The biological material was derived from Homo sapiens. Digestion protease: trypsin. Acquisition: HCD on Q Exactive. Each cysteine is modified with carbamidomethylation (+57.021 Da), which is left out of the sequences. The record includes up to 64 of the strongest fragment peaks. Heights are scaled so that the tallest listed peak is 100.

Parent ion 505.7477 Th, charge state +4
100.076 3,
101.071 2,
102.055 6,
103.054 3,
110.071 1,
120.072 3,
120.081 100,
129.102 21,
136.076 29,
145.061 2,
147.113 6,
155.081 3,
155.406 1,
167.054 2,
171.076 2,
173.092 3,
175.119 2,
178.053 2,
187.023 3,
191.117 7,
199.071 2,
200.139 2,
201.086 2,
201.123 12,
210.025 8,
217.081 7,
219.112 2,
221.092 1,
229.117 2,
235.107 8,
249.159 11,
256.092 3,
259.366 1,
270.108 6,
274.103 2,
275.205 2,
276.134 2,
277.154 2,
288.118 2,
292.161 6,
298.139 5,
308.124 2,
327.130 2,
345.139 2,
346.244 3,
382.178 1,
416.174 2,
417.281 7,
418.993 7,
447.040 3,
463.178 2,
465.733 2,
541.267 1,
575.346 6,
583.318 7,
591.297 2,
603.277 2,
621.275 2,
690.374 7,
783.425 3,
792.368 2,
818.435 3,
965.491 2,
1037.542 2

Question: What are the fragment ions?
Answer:
immonium Q	101.071
immonium E	102.055
immonium F	120.081
y1-H2O	129.102
immonium Y	136.076
internal GS	145.061
y1	147.113
internal AT-H2O	155.081
internal AT	173.092
internal AF-CO	191.117
internal SE-H2O	199.071
internal AK	200.139
internal EA	201.086
internal SE	217.081
internal AF	219.112
internal YG	221.092
a2	249.159
internal GSE-H2O	256.092
internal SEA-H2O	270.108
internal GSE	274.103
y2	275.205
internal FQ	276.134
b2	277.154
internal SEA	288.118
internal YGS	308.124
internal GSEA	345.139
y3	346.244
y4	417.281
y6	575.346
y11++	591.297
b6-H2O	603.277
y7	690.374
y8	818.435
y9	965.491

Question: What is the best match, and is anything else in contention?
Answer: {"LYGSEAFATDFQDSAAAKK": 0.99}